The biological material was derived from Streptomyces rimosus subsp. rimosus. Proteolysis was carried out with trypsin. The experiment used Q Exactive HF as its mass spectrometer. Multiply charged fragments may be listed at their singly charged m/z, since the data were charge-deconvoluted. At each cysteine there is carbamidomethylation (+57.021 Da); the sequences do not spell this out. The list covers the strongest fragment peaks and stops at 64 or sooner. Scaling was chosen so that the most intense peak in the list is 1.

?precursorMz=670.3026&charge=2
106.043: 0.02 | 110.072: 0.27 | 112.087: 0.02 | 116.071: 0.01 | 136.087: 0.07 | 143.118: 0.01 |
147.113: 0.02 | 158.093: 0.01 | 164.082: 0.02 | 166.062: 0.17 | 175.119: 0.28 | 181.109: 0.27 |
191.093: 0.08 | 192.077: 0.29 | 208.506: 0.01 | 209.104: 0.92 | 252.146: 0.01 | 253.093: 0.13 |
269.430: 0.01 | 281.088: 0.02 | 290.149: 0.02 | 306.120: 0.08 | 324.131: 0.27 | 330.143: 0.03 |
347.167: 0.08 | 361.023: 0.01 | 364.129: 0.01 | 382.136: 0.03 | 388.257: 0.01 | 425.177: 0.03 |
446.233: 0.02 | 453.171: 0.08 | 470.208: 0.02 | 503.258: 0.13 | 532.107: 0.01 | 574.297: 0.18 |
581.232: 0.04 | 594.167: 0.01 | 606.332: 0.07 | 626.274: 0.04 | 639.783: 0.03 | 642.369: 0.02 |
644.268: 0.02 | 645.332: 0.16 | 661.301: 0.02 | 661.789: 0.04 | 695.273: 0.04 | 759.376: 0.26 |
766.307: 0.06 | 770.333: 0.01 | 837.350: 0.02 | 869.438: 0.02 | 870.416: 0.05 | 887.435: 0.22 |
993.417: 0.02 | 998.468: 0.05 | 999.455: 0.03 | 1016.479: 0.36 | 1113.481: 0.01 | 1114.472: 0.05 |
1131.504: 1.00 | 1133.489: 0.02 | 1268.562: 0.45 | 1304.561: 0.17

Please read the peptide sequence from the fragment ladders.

For the precursor at m/z 670.3026 in charge state 2+, the neutral mass is 1338.591 Da.

y ions, from the C-terminus, starting at water plus a proton (19.018):
y1 175.119: +156.101 = R
y2 290.149: +115.030 = D
y3 347.167: +57.018 = G
y4 446.233: +99.066 = V
y5 503.258: +57.025 = G
y6 574.297: +71.039 = A
y7 645.332: +71.035 = A
y8 759.376: +114.044 = N
y9 887.435: +128.059 = Q
y10 1016.479: +129.044 = E
y11 1131.504: +115.025 = D
y12 1268.562: +137.058 = H
Subtracting the last y ion from MH+: 71.04 = A

b-ion ladder, read starting at the N-terminus, from a single proton (1.007):
b2 209.104: +208.097 = a gap (could be A + H, in either order)
b3 324.131: +115.027 = D
b4 453.171: +129.040 = E
b5 581.232: +128.061 = Q
b6 695.273: +114.041 = N
b7 766.307: +71.034 = A
b8 837.350: +71.043 = A

Answer: the peptide is AHDEQNAAGVGDR, with calculated mass 1338.591 Da.

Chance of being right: 0.99
Explained peaks: H immonium (110.072), R-NH3 immonium (112.087), y1-NH3 (158.093), y1 (175.119), a2 (181.109), b2-H2O (191.093), b2 (209.104), HD internal (253.093), y2 (290.149), b3-H2O (306.120), b3 (324.131), y3-NH3 (330.143), y3 (347.167), HDE internal (382.136), a4 (425.177), y4 (446.233), b4 (453.171), y5 (503.258), y6 (574.297), b5 (581.232), y12-NH3 2+ (626.274), y7 (645.332), precursor-H2O 2+ (661.301), precursor-NH3 2+ (661.789), b6 (695.273), y8 (759.376), b7 (766.307), b8 (837.350), y9 (887.435), y10-H2O (998.468), y10-NH3 (999.455), y10 (1016.479), y11-NH3 (1114.472), y11 (1131.504), y12 (1268.562)